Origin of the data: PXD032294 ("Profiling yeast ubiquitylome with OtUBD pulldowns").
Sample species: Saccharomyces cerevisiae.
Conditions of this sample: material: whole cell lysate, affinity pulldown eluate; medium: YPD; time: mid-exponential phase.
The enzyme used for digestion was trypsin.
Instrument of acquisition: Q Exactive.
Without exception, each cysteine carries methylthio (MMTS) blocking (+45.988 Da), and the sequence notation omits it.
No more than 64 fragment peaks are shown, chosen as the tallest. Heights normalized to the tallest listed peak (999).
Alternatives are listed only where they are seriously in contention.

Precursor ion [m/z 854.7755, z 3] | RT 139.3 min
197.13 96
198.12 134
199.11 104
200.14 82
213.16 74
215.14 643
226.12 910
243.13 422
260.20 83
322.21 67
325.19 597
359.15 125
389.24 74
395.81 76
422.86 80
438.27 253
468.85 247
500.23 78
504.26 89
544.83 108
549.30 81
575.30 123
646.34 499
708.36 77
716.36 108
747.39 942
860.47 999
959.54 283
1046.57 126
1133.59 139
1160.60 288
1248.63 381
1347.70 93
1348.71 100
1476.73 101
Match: IEPQVLYDKEVDSSVITAADELK (near certain, 99%)
PTMs: none
Precursor error: -2.6 ppm
Intensity explained: 87%
Backbone bonds with an ion: 13 of 22
From protein: Maintenance of telomere capping protein 5 (MTC5, Q03897)
Location: 667-689
Protein's organism: Saccharomyces cerevisiae
Measured neutral mass: 2561.305 Da
Explained peaks: y2 = 260.20; y3 = 389.24; y4 = 504.26; y5 = 575.30; y6 = 646.34; y7 = 747.39; y8 = 860.47; y9 = 959.54; y10 = 1046.57; y12 = 1248.63; y13 = 1347.70; y14 = 1476.73; y21^2 = 1160.60; b2 = 243.13; b5-18 = 549.30; a2 = 215.14; int(PQ-28) = 198.12; int(VL) = 213.16; int(PQ) = 226.12; int(PQV) = 325.19; int(TAAD) = 359.15; int(PQVL) = 438.27; int(PQVLYD) = 716.36; y13 iso1 = 1348.71